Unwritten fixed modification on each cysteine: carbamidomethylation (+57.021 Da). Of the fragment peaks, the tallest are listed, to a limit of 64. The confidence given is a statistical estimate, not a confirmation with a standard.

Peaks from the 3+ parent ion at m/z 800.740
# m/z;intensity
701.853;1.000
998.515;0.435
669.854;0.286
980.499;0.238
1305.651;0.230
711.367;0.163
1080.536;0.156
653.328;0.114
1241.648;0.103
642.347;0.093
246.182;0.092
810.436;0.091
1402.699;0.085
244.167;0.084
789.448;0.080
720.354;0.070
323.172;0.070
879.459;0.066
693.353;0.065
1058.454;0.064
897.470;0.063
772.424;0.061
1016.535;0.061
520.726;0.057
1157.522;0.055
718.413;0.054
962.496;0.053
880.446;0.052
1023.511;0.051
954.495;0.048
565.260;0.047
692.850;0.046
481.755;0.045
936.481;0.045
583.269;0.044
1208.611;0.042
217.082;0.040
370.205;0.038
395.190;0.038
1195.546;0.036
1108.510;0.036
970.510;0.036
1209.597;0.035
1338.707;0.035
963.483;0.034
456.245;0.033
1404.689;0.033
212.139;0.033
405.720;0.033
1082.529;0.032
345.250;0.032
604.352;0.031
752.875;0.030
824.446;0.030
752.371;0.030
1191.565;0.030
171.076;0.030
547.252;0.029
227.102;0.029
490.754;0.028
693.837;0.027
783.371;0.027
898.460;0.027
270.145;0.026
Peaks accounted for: 227.102 [int. PE]; 246.182 [y2]; 270.145 [b3-H2O]; 323.172 [int. PPQ]; 345.250 [y3]; 370.205 [b7 2+]; 395.190 [int. PEPA]; 405.720 [b8 2+]; 490.754 [b10-H2O 2+]; 583.269 [int. PEPAST]; 642.347 [b6]; 653.328 [y13 2+]; 669.854 [y14-CH4SO 2+]; 692.850 [y14-H2O 2+]; 693.353 [y14-H2O 2+ M+1]; 701.853 [y14 2+]; 718.413 [y7]; 752.371 [y15 2+]; 752.875 [y15 2+ M+1]; 772.424 [y8-NH3]; 789.448 [y8]; 810.436 [b8]; 879.459 [b9-H2O]; 880.446 [b9-NH3]; 897.470 [b9]; 936.481 [y9]; 980.499 [b10-H2O]; 998.515 [b10]; 1016.535 [y11-CH4SO]; 1023.511 [y10]; 1080.536 [y11]; 1191.565 [y12-NH3]; 1241.648 [y13-CH4SO]; 1305.651 [y13]; 1338.707 [y14-CH4SO]; 1402.699 [y14]
Proposed peptide: SSIKPEPASTPPQGSM(ox)ANSTAVVK
Confidence: near certain, 99%
Modified residues: oxidation on M16
Explained intensity: 76%
Backbone bonds with an ion: 13 of 23
Source protein: Transcription initiation factor TFIID subunit 12 (TAF12, Q16514)
Position in protein: 16-39
Organism: Homo sapiens
Order not fixed by the main ion series: S1-E6, P12-Q13, N18-A21, V23-K24

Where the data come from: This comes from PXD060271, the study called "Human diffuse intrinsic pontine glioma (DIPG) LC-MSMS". Sampled organism(s): Homo sapiens. The peptides come from proteins digested with trypsin. Spectra from Q Exactive HF, fragmentation method HCD.